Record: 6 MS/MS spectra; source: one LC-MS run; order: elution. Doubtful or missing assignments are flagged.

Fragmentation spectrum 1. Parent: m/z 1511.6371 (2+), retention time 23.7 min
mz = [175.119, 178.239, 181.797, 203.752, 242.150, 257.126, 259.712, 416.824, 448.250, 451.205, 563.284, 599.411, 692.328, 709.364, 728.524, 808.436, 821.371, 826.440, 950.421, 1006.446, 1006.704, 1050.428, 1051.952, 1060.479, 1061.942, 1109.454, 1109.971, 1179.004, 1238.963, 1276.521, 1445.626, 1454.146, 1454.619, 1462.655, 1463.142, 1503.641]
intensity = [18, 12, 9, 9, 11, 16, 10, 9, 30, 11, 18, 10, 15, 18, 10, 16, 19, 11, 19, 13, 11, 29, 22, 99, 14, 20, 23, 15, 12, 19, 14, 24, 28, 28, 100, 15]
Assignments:
175.12,y1
448.25,y4
563.28,y5
692.33,y6
821.37,y7
950.42,y8
242.15,b2
826.44,b8
1276.52,y11-98
709.36,b7-18
808.44,b8-18
1462.66,precursor-98(2+)
257.13,int QAG
Interpretation: IQQQAGTVPHSQEEDS(+79.97)QEEEEDVSSR
Confidence: fairly confident, 85%
Other contenders: IQQQAGTVPHS(+79.97)QEEDSQEEEEDVSSR (doubtful, 5%)

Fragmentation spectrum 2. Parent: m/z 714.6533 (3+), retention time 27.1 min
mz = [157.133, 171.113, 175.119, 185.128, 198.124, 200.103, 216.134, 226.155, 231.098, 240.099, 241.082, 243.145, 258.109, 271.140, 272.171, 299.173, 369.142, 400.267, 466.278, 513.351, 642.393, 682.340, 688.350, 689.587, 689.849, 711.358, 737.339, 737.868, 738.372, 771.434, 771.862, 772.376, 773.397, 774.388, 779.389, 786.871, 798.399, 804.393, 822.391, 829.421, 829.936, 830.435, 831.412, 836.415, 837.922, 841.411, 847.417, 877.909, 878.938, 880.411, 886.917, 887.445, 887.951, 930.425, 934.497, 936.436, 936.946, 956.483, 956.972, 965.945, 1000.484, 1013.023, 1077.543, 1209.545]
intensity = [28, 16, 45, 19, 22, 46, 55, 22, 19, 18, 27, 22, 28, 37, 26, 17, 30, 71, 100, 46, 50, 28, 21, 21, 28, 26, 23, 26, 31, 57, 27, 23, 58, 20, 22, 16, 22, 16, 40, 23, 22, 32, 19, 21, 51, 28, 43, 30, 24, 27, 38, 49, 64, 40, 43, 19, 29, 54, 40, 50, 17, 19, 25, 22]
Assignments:
175.12,y1
400.27,y3
513.35,y4
642.39,y5
771.43,y6
934.50,y7
185.13,b2
771.86,y13-98(2+)
822.39,y14-98(2+)
930.43,y16-98(2+)
965.95,y17-98(2+)
157.13,a2
Interpretation: IASETHS(+79.97)EGSEYEELPKR
Confidence: leaning, 65%
Other contenders: IASETHSEGS(+79.97)EYEELPKR (doubtful, 30%)

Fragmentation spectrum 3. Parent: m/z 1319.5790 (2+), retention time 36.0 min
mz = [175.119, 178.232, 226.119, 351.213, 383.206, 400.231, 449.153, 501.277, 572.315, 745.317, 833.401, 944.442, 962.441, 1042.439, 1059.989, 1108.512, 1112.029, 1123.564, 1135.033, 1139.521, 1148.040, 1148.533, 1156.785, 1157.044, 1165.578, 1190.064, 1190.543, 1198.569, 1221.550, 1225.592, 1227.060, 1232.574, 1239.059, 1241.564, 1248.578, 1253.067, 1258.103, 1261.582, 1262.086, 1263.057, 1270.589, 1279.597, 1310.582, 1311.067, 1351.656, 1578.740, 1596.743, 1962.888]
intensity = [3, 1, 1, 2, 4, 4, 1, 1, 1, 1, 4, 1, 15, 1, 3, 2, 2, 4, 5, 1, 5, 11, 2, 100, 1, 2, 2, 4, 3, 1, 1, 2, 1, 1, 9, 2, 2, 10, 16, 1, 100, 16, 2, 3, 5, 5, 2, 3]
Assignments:
175.12,y1
400.23,y3
501.28,y4
572.32,y5
833.40,y7
962.44,y8
1962.89,y18
1059.99,y19(2+)
1108.51,y20(2+)
1157.04,y21(2+)
383.21,y3-17
944.44,y8-18
1148.04,y21-18(2+)
1148.53,y21-17(2+)
1198.57,y22-98(2+)
1227.06,y23-98(2+)
1578.74,b16-98
1270.59,precursor-98(2+)
1310.58,precursor-18(2+)
1311.07,precursor-17(2+)
226.12,int PQ
351.21,int PPR
Interpretation: SGT(+79.97)PPRPGSVTNMQADEC(+57.02)TATPQR
Confidence: fairly confident, 90%
Other contenders: S(+79.97)GTPPRPGSVTNMQADEC(+57.02)TATPQR (doubtful, 5%)

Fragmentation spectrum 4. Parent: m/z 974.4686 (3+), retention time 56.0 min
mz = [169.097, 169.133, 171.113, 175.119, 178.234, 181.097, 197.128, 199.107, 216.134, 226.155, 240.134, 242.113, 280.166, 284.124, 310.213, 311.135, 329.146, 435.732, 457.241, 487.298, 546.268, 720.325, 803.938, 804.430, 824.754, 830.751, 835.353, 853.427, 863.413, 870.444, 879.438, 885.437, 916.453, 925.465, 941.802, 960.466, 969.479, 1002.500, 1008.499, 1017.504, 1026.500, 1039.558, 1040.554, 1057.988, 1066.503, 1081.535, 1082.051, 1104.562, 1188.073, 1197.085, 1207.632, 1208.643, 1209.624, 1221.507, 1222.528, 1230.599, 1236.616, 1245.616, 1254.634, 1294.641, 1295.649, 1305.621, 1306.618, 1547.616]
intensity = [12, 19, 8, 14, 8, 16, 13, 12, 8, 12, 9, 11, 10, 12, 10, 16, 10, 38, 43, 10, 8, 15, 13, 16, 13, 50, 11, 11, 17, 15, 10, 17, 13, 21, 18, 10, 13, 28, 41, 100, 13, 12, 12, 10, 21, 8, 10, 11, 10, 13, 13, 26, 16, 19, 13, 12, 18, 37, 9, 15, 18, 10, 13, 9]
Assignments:
175.12,y1
546.27,y4
870.44,y7
435.73,y7(2+)
1066.50,y18(2+)
863.41,y23(3+)
171.11,b2
853.43,y7-17
1026.50,y9-98
925.47,y16-98(2+)
1017.50,y18-98(2+)
1057.99,y18-17(2+)
1081.54,y19-98(2+)
1197.09,y22-98(2+)
1245.62,y23-98(2+)
941.80,precursor-98(3+)
242.11,int PGS
329.15,int PGSS
457.24,int PGSSK
Interpretation: GLYPGSSKPSPIYISSYSS(+79.97)PAREQNR
Confidence: leaning, 80%
Other contenders: -

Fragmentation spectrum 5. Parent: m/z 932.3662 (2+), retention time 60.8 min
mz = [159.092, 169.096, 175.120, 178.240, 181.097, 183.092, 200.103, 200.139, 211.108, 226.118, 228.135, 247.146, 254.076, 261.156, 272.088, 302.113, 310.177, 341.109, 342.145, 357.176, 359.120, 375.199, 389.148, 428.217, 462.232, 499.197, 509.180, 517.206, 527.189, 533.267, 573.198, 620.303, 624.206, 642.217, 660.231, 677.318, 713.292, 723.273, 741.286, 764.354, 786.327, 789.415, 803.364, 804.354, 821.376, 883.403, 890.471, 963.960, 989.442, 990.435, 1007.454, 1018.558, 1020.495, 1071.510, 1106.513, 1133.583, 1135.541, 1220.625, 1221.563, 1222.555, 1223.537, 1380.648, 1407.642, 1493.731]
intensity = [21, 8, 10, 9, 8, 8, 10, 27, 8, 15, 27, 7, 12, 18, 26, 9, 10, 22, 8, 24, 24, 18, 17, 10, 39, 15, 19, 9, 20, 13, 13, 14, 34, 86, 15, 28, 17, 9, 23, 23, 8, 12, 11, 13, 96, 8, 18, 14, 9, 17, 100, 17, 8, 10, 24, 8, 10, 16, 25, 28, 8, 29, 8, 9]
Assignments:
261.16,y2
375.20,y3
462.23,y4
533.27,y5
620.30,y6
677.32,y7
764.35,y8
821.38,y9
1007.45,y10
1106.51,y11
1221.56,y12
1407.64,y13
803.36,y9-18
804.35,y9-17
989.44,y10-18
990.44,y10-17
272.09,b3-98
359.12,b4-98
660.23,b6-98
302.11,int WD
389.15,int DSW
159.09,W immonium
Interpretation: SS(+79.97)DSWDVWGSGSASNNK
Confidence: tentative, 45%
Other contenders: SSDS(+79.97)WDVWGSGSASNNK (doubtful, 30%); S(+79.97)SDSWDVWGSGSASNNK (doubtful, 20%)
Likely also present: NLEAVETLGSTSTIC(+57.02)SDKTGTLTQNR/3 at m/z 932.80, with y1 175.12, b2 228.14, b3 357.18, b4 428.22, y8 890.47, y9 1018.56, y11 1220.63, y12 1380.65, y13 1493.73

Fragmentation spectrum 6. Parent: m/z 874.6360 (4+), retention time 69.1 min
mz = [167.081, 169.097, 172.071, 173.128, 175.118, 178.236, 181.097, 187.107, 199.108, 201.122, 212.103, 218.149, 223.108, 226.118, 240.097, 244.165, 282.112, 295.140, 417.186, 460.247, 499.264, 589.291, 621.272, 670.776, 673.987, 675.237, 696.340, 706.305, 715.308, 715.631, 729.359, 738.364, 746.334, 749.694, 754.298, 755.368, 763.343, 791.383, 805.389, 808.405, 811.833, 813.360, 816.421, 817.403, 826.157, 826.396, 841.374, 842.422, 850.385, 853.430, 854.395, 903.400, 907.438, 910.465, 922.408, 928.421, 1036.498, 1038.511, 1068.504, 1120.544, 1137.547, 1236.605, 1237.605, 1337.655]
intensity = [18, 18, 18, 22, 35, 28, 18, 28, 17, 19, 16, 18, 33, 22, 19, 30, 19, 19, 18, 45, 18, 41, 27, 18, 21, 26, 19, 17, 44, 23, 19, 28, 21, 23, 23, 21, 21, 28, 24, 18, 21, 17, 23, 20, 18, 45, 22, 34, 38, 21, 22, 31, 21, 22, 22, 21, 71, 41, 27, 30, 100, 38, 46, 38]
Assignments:
218.15,y2
460.25,y5
589.29,y6
816.42,y8
1036.50,y10
1137.55,y11
1236.61,y12
1337.66,y13
903.40,y24(3+)
675.24,b6
201.12,y2-17
729.36,y14-17(2+)
621.27,b11-98(2+)
754.30,b13-98(2+)
811.83,b14-98(2+)
223.11,a2
1237.61,y12+i
Interpretation: YSGHDDLIRS(+79.97)DVS(+79.97)DISTHTVTYGNIEGNAAK
Confidence: tentative, 45%
Other contenders: YSGHDDLIRS(+79.97)DVSDIS(+79.97)THTVTYGNIEGNAAK (doubtful, 20%); YS(+79.97)GHDDLIRSDVS(+79.97)DISTHTVTYGNIEGNAAK (doubtful, 5%)

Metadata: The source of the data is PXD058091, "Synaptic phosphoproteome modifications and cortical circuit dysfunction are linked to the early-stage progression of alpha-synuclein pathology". The origin of the sample is Mus musculus. Conditions of this sample: strain: C57; material: sensorimotor cortex homogenate; treatment: monomeric alpha-synuclein (control); time: 3 months post-injection; extract: phosphopeptide enrichment (PolyMAC). The protease here was trypsin. The instrument was Orbitrap Fusion Lumos, and the fragmentation method was HCD.